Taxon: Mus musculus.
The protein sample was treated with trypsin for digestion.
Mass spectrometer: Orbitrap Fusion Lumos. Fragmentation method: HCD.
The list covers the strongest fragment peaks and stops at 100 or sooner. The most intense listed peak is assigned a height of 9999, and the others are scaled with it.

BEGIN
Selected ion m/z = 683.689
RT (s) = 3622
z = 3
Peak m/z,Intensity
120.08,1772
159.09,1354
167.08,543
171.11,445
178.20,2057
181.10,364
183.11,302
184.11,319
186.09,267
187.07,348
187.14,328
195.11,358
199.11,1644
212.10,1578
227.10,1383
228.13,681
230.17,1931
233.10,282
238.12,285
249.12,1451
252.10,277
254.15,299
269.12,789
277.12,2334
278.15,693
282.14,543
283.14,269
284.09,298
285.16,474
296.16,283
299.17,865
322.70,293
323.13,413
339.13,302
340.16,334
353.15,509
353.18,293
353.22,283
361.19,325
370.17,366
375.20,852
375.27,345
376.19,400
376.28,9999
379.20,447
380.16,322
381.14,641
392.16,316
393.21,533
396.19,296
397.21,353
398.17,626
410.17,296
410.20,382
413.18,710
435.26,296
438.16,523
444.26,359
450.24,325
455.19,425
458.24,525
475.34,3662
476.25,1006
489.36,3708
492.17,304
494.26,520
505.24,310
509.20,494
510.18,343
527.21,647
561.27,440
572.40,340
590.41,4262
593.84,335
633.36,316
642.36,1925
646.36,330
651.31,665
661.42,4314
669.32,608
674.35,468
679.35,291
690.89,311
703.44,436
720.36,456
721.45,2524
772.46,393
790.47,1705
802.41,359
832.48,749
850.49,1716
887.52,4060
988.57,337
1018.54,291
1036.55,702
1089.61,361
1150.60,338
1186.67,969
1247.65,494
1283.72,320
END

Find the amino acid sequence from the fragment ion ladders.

The 3+ precursor at m/z 683.689 corresponds to a neutral mass of 2048.045 Da.

The y ladder begins at 19.018 (water plus a proton) and is read from the C-terminus:
y1 376.28: +357.26 = K(+229.16)
y2 489.36: +113.08 = L/I
y3 590.41: +101.05 = T
y4 721.45: +131.04 = M
y5 850.49: +129.04 = E
y? 1036.55: +186.06 = possibly W, or A + D, or E + G
y? 1150.60: +114.05 = N
y? 1247.65: +97.05 = P
Whole peptide (MH+) minus the last y ion: 801.40 = an unassigned stretch

In the b series, reading runs from the N-terminus and begins at a proton (1.007):
b2 277.12: +276.11 = possibly E + F
b3 376.19: +99.07 = V
b5 561.27: +185.08 = possibly A + N, or G + Q
b6 674.35: +113.08 = L/I
b7 802.41: +128.06 = Q

Reading, N- to C-terminus: <276.11>V<185.08>LQPN<186.06>EMTLK(tmt) (unresolved stretches are given as masses). Mass does not tell L from I, so L stands for either.

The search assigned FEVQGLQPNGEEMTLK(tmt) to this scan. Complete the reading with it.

FE accounts for the 276.11 gap (calc. 276.111).
QG accounts for the 185.08 gap (calc. 185.080).
GE accounts for the 186.06 gap (calc. 186.064).
The peptide's calculated mass is 2048.045 Da.

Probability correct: 99%
Fragment annotation: {"y1 +K(tmt)": 376.28, "y2 +L": 489.36, "y3 +T": 590.41, "y4 +M": 721.45, "y5 +E": 850.49, "y7 +GE": 1036.55, "y8 +N": 1150.60, "y9 +P": 1247.65, "b2 +FE": 277.12, "b3 +V": 376.19, "b5 +QG": 561.27, "b6 +L": 674.35, "b7 +Q": 802.41, "y3-18": 572.40, "y4-18": 703.44, "y5-18": 832.48, "y7-18": 1018.54, "y10-18^2": 679.35, "a2": 249.12, "a6": 646.36, "int. PNG": 269.12, "int. VQG": 285.16, "int. QGL": 299.17, "int. QPN": 340.16, "int. PNGE": 398.17, "int. PNGEE": 527.21, "imm. F": 120.08, "intact tag": 230.17}